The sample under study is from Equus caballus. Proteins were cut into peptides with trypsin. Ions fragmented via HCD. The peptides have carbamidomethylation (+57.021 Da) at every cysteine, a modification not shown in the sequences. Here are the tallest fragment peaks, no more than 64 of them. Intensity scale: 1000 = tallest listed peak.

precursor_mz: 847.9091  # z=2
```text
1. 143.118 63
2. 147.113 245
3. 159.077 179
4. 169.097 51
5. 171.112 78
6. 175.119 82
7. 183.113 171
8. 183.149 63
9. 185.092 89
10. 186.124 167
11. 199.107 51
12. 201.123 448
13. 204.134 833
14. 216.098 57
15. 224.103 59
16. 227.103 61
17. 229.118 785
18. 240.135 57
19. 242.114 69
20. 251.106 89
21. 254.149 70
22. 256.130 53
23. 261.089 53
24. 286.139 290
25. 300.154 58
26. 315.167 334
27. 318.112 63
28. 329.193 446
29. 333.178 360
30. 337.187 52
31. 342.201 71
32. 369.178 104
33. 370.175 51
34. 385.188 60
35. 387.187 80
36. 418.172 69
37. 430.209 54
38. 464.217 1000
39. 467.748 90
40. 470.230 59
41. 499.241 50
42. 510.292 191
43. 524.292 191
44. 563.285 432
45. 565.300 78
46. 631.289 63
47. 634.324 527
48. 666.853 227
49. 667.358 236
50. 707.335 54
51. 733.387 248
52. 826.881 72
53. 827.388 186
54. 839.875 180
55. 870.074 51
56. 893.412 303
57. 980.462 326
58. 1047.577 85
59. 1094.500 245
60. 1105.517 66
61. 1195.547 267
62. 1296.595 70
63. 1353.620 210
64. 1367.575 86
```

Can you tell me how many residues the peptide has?
16 residues in total.

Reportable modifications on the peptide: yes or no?
Nope.

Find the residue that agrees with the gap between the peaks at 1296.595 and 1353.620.
Peak-to-peak difference 57.025; matches glycine (G), residue mass 57.021.

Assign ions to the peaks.
y1+ 147.113, y2+ 204.134, y3+ 333.178, y4+ 464.217, y5+ 563.285, y6+ 634.324, y7+ 733.387, y9+ 980.462, y10+ 1094.500, y11+ 1195.547, y12+ 1296.595, y13+ 1353.620, b2+ 229.118, b3+ 342.201, y2-H2O+ 186.124, y3-H2O+ 315.167, a2+ 201.123, LG-CO internal 143.118, GT internal 159.077, LG internal 171.112, TN internal 216.098, ME internal 261.089, DLG internal 286.139, MEG internal 318.112, DLGT internal 387.187, CVAV internal 430.209

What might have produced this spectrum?
IDLGTTNSCVAVMEGK (very high)

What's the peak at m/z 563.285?
That peak, m/z 563.285, is y5+: the last 5 residues (VMEGK), charge 1+.